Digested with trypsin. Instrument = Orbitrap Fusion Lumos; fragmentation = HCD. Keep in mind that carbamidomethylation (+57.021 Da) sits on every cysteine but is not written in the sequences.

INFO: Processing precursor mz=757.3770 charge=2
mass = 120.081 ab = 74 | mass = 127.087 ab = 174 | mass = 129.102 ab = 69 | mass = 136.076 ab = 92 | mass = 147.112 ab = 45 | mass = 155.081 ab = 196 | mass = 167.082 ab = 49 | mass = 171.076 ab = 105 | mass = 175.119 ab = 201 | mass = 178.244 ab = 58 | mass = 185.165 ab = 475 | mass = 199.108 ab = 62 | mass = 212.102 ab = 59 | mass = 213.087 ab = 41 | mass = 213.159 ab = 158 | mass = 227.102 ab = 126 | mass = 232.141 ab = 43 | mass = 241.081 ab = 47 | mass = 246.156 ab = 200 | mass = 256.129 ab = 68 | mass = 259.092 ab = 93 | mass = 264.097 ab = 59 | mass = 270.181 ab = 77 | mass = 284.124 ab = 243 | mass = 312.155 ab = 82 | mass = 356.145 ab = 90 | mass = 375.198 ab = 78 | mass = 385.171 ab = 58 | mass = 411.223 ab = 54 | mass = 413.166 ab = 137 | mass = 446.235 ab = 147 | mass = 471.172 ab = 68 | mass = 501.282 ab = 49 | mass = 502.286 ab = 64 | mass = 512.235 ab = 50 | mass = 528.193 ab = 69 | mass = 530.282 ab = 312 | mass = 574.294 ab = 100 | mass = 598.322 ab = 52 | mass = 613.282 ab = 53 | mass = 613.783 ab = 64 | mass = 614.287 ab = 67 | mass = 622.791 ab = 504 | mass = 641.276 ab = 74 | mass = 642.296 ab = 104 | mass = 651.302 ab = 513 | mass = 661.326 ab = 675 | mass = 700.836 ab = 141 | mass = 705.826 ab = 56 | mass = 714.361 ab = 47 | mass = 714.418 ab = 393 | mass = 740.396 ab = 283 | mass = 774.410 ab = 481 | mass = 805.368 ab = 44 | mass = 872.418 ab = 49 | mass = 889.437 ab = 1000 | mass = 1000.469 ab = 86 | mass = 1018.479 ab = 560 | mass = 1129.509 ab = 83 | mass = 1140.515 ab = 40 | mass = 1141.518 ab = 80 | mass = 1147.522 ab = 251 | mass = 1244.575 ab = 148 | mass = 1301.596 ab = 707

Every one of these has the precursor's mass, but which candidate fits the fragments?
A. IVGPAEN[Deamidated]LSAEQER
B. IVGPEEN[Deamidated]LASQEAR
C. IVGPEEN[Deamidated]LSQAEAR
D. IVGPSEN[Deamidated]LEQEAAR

Chosen: C (IVGPEEN[Deamidated]LSQAEAR).

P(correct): 0.99
Peak labels:
127.087  internal-GP-CO
155.081  internal-GP
175.119  y1
185.165  a2
199.108  internal-PE-CO
213.159  b2
227.102  internal-PE
241.081  internal-EE-H2O
246.156  y2
259.092  internal-EE
270.181  b3
284.124  internal-GPE
356.145  internal-PEE
375.198  y3
413.166  internal-GPEE
446.235  y4
471.172  internal-PEEN[Deamidated]
574.294  y5
613.783  y11-H2O^2+
614.287  y11-H2O^2+ isotope
622.791  y11^2+
642.296  y12-H2O^2+
651.302  y12^2+
661.326  y6
700.836  y13^2+
774.410  y7
872.418  y8-NH3
889.437  y8
1000.469  y9-H2O
1018.479  y9
1129.509  y10-H2O
1147.522  y10
1244.575  y11
1301.596  y12